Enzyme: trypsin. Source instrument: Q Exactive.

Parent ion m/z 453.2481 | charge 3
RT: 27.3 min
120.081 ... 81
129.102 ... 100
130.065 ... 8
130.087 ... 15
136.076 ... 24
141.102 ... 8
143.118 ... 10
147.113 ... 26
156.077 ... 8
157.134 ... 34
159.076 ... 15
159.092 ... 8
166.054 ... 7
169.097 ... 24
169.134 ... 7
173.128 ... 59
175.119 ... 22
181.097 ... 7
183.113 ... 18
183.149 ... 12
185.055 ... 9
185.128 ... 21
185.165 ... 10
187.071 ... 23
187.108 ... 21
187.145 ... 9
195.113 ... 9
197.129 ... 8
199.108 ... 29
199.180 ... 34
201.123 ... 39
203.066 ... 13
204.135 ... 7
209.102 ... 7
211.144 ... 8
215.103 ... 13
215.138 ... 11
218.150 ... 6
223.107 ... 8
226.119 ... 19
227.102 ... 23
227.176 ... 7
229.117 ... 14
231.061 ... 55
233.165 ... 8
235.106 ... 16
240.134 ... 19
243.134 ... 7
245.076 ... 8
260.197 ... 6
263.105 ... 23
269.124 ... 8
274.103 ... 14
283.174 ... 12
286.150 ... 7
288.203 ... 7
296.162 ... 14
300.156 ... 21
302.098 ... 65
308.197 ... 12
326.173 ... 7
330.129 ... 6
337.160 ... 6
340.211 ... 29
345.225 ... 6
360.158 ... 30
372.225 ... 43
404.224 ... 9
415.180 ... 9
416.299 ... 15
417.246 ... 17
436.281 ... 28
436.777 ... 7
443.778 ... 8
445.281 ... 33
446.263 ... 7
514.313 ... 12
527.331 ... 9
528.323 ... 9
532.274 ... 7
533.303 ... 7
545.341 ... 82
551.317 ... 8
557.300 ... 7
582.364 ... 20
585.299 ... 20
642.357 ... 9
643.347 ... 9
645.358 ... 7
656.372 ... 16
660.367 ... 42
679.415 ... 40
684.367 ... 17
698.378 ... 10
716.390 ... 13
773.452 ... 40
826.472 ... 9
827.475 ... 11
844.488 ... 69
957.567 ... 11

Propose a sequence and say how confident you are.
VDDALALDERIK (secure, 99%)

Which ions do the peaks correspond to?
y1-H2O = 129.102, y1-NH3 = 130.087, y1 = 147.113, a2 = 187.108, b2 = 215.103, y2 = 260.197, internal DAL = 300.156, internal DDA = 302.098, b3 = 330.129, internal DDAL = 415.180, y3 = 416.299, y4-H2O = 527.331, y4 = 545.341, y5-H2O = 642.357, y5-NH3 = 643.347, y5 = 660.367, b7 = 698.378, y6 = 773.452, y7-H2O = 826.472, y7 = 844.488, y8 = 957.567